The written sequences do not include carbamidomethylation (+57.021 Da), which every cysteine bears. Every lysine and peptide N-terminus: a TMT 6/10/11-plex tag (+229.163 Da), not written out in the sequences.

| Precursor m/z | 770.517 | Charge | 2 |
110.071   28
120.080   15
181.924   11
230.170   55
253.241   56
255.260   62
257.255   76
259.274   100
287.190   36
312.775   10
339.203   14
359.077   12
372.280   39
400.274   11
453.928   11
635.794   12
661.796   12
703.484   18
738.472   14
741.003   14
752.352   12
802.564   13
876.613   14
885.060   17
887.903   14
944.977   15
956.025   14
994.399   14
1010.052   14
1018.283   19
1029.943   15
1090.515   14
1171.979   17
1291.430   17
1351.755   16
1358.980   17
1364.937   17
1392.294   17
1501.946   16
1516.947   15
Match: GIPQIVLLTK - probable, 85%
Molecular formula: C67[13C]8H132N14[15N]2O17; Explained intensity: 20%; Bond coverage: 4 of 9; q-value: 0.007; Measured neutral mass: 1539.019 Da; Stretches of unproven order: P3-I5, L7-K10
Peak labels:
230.17 whole tag
287.19 b1
372.28 a2
400.27 b2
703.48 y4
738.47 b5
802.56 y5

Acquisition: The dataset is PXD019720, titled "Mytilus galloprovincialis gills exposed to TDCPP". Organism of origin: Mytilus galloprovincialis. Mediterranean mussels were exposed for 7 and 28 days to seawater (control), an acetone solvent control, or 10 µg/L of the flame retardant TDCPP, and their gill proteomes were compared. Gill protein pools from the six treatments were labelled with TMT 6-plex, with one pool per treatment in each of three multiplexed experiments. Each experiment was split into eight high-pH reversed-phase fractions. Sample conditions: run type: fraction series; material: gills; mixed conditions: control, solvent control (acetone) and TDCPP 10 µg/L at 7 and 28 days; extract: high pH reversed-phase peptide fraction; fraction: fraction 8. The digest was prepared with trypsin. Measured on LTQ Orbitrap Elite.